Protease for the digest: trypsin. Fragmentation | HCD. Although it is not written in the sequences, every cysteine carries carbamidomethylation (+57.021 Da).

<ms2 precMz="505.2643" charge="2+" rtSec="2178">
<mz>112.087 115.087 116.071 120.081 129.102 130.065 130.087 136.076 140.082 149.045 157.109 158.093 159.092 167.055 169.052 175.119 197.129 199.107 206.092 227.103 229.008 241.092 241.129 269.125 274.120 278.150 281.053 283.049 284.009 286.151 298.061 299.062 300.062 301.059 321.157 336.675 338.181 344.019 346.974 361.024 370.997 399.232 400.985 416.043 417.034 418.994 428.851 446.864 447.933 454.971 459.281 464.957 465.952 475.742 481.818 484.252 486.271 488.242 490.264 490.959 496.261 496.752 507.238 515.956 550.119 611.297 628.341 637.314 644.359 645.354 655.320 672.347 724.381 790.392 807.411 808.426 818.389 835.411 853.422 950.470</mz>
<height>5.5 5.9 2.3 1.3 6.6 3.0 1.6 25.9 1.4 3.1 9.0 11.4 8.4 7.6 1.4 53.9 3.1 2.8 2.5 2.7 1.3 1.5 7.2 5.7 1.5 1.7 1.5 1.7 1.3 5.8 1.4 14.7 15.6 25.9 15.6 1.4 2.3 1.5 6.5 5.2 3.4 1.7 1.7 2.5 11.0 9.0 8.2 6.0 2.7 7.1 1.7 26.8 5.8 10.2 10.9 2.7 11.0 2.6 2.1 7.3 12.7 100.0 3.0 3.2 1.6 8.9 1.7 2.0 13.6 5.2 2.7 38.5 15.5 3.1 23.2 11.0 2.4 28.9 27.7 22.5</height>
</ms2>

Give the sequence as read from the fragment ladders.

The neutral mass is 1008.514 Da for the 2+ precursor at m/z 505.2643.

y series | from C-terminus | start H2O + H+ (19.018):
y1 175.119: +156.101 = R
y2 338.181: +163.062 = Y
y4 611.297: +273.116 = a gap that may be C(+57.02) + L/I, or S + W (this step gives no order)
y5 724.381: +113.084 = L/I
y6 853.422: +129.041 = E
Delta (MH+ - last y): 156.10 = R

b ladder as read from the N-terminus, with a proton (1.007) as the base:
b2 286.151: +285.144 = a gap that may be E + R, or V + W (this step gives no order)
b3 399.232: +113.081 = L/I
b4 486.271: +87.039 = S
b5 672.347: +186.076 = W
b6 835.411: +163.064 = Y
Remaining mass between the last b ion and MH+ - H2O: 156.10 = R

The sequence assigned to this spectrum is RELSWYR, and its computed mass is 1008.514 Da. The masses do not tell L from I, so that choice is not read from the ladders.

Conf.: 0.99
Fragment annotation:
| m/z | ion |
|---|---|
| 112.087 | imm. R-NH3 |
| 136.076 | imm. Y |
| 157.109 | y(1)-H2O+ |
| 158.093 | y(1)-NH3+ |
| 159.092 | imm. W |
| 175.119 | y(1)+ |
| 269.125 | b(2)-NH3+ |
| 274.120 | internal SW |
| 286.151 | b(2)+ |
| 321.157 | y(2)-NH3+ |
| 336.675 | b(5)++ |
| 338.181 | y(2)+ |
| 399.232 | b(3)+ |
| 486.271 | b(4)+ |
| 496.261 | precursor-H2O++ |
| 496.752 | precursor-NH3++ |
| 507.238 | y(3)-NH3+ |
| 611.297 | y(4)+ |
| 655.320 | b(5)-NH3+ |
| 672.347 | b(5)+ |
| 724.381 | y(5)+ |
| 807.411 | a(6)+ |
| 818.389 | b(6)-NH3+ |
| 835.411 | b(6)+ |
| 853.422 | y(6)+ |